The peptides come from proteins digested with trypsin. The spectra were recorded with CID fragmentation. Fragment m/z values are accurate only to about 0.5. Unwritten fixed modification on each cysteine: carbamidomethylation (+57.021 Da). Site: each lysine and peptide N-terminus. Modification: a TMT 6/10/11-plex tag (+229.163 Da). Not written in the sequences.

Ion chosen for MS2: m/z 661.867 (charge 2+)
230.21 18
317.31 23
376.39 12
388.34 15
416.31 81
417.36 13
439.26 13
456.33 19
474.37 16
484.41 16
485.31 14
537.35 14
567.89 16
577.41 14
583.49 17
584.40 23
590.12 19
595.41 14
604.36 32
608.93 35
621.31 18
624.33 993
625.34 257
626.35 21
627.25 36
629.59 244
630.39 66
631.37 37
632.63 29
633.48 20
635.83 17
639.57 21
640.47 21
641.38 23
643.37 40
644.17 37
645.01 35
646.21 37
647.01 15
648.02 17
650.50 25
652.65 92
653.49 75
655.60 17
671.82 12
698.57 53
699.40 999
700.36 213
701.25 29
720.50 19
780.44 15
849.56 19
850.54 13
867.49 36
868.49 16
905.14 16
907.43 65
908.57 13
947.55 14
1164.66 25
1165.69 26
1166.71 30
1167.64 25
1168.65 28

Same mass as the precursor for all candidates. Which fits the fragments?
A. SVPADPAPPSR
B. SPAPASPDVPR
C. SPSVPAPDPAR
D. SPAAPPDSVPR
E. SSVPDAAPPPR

Option A, SVPADPAPPSR. Matched fragment ions of the b and y series: 8 for A, 4 for B, 2 for C, 3 for D and 2 for E.

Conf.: 0.95
Fragment matches: 699.40 -> b5 | 624.33 -> y6 | 625.34 -> y6 M+1 | 700.36 -> b5 M+1 | 652.65 -> p-H2O(2+) | 416.31 -> b2 | 907.43 -> y9 | 867.49 -> b7 | 584.40 -> b4 | 317.31 -> b1 | 868.49 -> b7 M+1 | 417.36 -> b2 M+1 | 908.57 -> y9 M+1